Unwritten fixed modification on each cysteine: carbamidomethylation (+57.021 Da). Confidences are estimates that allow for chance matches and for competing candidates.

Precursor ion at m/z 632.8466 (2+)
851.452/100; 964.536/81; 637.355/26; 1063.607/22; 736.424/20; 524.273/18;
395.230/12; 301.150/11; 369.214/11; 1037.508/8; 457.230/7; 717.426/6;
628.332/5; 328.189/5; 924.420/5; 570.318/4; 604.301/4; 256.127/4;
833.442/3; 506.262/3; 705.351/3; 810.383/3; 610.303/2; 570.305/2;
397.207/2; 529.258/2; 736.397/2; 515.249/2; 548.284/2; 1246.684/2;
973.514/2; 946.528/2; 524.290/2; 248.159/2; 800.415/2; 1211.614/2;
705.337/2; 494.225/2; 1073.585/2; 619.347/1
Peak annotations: y2+ at 248.159, y3+ at 395.230, y4+ at 524.273, y5+ at 637.355, y6+ at 736.424, y7+ at 851.452, y8+ at 964.536, y9+ at 1063.607, b3+ at 301.150, b5+ at 529.258, b6+ at 628.332, y4-H2O+ at 506.262, y5-H2O+ at 619.347, y7-H2O+ at 833.442, y8-H2O+ at 946.528, b4-NH3+ at 397.207, internal VID at 328.189, internal DVLE at 457.230
First choice: SNVIDVLEFTK
Match confidence: secure, 99%
Bond coverage: 8 of 10
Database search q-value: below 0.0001
Stretches of unproven order: S1-N2, T10-K11

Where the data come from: Organism(s): Chryseobacterium nematophagum. Sample conditions: material: culture supernatant (secreted proteins); time: overnight culture; extract: TCA precipitation. The digest was prepared with trypsin. Data acquired on timsTOF HT.